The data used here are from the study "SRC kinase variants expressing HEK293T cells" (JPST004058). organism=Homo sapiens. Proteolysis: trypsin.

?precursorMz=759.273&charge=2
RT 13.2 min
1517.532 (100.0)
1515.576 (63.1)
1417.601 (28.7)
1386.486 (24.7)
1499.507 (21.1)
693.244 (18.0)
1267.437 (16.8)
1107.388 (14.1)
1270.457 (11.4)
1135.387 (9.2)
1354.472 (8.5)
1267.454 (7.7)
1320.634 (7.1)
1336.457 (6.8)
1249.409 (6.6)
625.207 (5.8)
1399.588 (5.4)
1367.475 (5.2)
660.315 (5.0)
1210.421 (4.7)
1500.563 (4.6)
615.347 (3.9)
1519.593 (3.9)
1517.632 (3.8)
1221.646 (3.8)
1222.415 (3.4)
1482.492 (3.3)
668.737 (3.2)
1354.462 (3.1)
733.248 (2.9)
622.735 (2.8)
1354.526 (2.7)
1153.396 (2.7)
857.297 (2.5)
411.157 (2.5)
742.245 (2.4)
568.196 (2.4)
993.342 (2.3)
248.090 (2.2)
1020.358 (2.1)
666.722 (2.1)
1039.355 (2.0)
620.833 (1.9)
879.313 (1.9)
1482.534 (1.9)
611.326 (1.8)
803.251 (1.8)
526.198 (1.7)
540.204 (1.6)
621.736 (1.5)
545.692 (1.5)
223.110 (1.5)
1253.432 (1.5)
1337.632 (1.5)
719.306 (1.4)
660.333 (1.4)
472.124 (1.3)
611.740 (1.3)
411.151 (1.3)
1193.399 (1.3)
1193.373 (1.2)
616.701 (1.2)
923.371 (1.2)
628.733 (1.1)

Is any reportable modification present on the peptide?
Yes, the peptide bears phosphorylation on Y6.

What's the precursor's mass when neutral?
1516.531 Da, obtained as 2 × (m/z − 1.00728).

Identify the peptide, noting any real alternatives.
YSGGNY(+79.97)RDNYDN
Est. probability: 0.99
Alternatives: none in contention

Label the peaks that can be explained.
223.110: a2, 248.090: y2, 411.151: y3, 472.124: internal-GGNY(+79.97), 545.692: b9-NH3^2, 568.196: y8-H2O^2, 668.737: y11-H2O^2, 693.244: b11^2, 993.342: b8, 1039.355: y7, 1107.388: b9, 1135.387: y8-H2O, 1153.396: y8, 1193.399: y9-NH3, 1210.421: y9, 1253.432: b10-NH3, 1267.437: y10, 1270.457: b10, 1336.457: y11-H2O, 1354.472: y11, 1367.475: b11-H2O, 1517.532: precursor